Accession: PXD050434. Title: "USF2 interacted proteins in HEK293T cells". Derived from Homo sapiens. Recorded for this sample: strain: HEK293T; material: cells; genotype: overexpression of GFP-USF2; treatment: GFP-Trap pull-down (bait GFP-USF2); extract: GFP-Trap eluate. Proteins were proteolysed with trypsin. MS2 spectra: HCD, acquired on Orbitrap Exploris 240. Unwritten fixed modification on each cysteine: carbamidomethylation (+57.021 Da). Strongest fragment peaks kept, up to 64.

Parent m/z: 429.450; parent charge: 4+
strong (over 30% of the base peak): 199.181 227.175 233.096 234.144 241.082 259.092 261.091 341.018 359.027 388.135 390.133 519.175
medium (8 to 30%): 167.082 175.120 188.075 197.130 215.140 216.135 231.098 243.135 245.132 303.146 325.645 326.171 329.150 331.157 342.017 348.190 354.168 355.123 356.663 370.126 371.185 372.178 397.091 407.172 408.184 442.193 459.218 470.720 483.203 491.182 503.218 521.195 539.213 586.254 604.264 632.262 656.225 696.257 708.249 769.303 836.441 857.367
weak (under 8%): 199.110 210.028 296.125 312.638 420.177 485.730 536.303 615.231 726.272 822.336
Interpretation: MEEEILLLEDQNSK, carrying an aluminium ion in place of three protons (+23.958 Da) at an undetermined site, 0.90
Source protein: Myosin-10 (MYH10, P35580)
Position in protein: 983-996
Protein's organism: Homo sapiens
Measured neutral mass: 1713.771 Da
Peak identities:
* 519.175 = b4+
* 261.091 = b2+
* 390.133 = b3+
* 233.096 = a2+
* 234.144 = y2+
* 388.135 = internal EEE
* 632.262 = b5+
* 459.218 = y4-NH3+
* 372.178 = internal EEI
* 604.264 = a5+
* 370.126 = internal EEE-H2O
* 348.190 = y3+
* 216.135 = y2-H2O+
* 354.168 = internal EEI-H2O
* 491.182 = a4+
* 331.157 = y3-NH3+
* 857.367 = y7+
* 397.091 = internal ED(+23.96)Q
* 485.730 = y8++
* 726.272 = y6-H2O+
* 615.231 = y5+
* 420.177 = y7-H2O++